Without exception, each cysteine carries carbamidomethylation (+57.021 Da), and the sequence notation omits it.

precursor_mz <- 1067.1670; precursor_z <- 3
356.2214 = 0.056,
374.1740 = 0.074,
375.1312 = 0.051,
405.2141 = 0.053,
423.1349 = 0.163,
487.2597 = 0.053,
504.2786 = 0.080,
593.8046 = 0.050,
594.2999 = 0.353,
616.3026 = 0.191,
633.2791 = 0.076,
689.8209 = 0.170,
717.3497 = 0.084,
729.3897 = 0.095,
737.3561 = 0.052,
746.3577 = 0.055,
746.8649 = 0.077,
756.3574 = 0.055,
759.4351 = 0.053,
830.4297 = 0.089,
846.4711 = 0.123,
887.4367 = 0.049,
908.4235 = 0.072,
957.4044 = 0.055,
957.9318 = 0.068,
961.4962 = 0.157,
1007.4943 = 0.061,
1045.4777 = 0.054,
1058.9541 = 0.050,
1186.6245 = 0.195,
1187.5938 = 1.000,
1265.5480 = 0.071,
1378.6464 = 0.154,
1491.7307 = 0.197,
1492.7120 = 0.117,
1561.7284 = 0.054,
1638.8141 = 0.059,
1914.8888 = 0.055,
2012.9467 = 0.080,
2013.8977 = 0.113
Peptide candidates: {"EIDGQVHEPMELLFCDVPEN(+0.98)SVGVVTER": "good"}
PTMs: deamidation on N20
Elemental formula: C137H215N35O49S2
Theoretical neutral mass: 3198.4849 Da
Mass error: -1.8 ppm
Bond coverage: 11 of 27
From protein: Large ribosomal subunit assembly factor BipA (typA, Q1D6Z7)
Taxon: Myxococcus xanthus
Order not fixed by the main ion series: E1-E8, P9-E11, C15-V17, P18-E19, V22-V24, T26-R28
Matched peaks:
356.2214 = 0.056 "internal-ELL",
374.1740 = 0.074 "internal-MEL",
375.1312 = 0.051 "?",
405.2141 = 0.053 "y3",
423.1349 = 0.163 "internal-FCD",
487.2597 = 0.053 "y4-NH3",
504.2786 = 0.080 "y4",
593.8046 = 0.050 "?",
594.2999 = 0.353 "y11(2+)",
616.3026 = 0.191 "?",
633.2791 = 0.076 "b11(2+)",
689.8209 = 0.170 "b12(2+)",
717.3497 = 0.084 "?",
729.3897 = 0.095 "?",
737.3561 = 0.052 "b13-H2O(2+)",
746.3577 = 0.055 "b13(2+)",
746.8649 = 0.077 "b13(2+) 13C",
756.3574 = 0.055 "?",
759.4351 = 0.053 "y7",
830.4297 = 0.089 "?",
846.4711 = 0.123 "y8",
887.4367 = 0.049 "?",
908.4235 = 0.072 "b8",
957.4044 = 0.055 "?",
957.9318 = 0.068 "?",
961.4962 = 0.157 "y9",
1007.4943 = 0.061 "?",
1045.4777 = 0.054 "?",
1058.9541 = 0.050 "?",
1186.6245 = 0.195 "?",
1187.5938 = 1.000 "y11",
1265.5480 = 0.071 "b11",
1378.6464 = 0.154 "b12",
1491.7307 = 0.197 "b13",
1492.7120 = 0.117 "?",
1561.7284 = 0.054 "y14",
1638.8141 = 0.059 "b14",
1914.8888 = 0.055 "?",
2012.9467 = 0.080 "b17",
2013.8977 = 0.113 "?"

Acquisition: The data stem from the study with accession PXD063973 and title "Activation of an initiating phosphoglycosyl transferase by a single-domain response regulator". In terms of species, the sample is from Myxococcus xanthus DK 1622. The sample: strain: DK1622 background; material: cells. The digesting enzyme was trypsin. Mass spectrometer Orbitrap Exploris 480, fragmentation HCD.